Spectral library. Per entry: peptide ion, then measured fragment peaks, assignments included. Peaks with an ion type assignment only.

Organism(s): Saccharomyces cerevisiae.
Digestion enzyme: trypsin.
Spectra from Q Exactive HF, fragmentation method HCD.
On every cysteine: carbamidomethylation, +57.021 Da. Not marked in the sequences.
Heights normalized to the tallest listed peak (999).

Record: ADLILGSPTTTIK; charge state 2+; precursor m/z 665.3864
129.102 424 y1-H2O
130.087 158 y1-NH3
147.113 326 y1
187.072 143 b2
272.162 115 a3
300.156 999 b3
413.241 194 b4
804.447 503 y8
917.533 518 y9
Estimated probability: 99%